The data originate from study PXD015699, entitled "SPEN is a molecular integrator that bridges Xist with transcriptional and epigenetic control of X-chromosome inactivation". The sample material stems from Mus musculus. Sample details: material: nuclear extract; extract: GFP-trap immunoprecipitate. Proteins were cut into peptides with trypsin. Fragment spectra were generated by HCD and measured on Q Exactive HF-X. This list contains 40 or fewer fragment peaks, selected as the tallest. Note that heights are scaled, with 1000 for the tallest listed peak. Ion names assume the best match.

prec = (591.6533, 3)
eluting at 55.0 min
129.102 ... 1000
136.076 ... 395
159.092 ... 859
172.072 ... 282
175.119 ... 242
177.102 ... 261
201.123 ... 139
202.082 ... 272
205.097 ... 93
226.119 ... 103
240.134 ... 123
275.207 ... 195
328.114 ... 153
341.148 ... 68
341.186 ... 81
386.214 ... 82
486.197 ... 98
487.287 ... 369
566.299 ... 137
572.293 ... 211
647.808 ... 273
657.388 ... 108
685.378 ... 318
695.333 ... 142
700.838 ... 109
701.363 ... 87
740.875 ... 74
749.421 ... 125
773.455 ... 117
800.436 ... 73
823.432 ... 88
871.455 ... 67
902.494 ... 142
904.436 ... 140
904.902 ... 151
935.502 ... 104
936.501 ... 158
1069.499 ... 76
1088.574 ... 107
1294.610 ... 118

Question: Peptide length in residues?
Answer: 13 residues long.

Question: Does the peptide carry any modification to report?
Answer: No, nothing to report.

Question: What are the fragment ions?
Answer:
- 773.46: y6
- 902.49: y7 +E
- 1088.57: y8 +W
- 386.21: b3 +RQT
- 572.29: b4 +W
- 685.38: b5 +L
- 871.46: b6 +W
- 700.84: b10++
- 129.10: y1-H2O
- 159.09: imm. W

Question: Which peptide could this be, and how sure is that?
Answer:
1. RQTWLWEEDRILK [0.99]
Likely co-fragmented peptide: GNLSGKPDDWPQDMKEYVER, charge 4, m/z 591.78; its peaks: b2 172.07, y1 175.12, y5 695.33, y6 823.43, y8 1069.50, y10 1294.61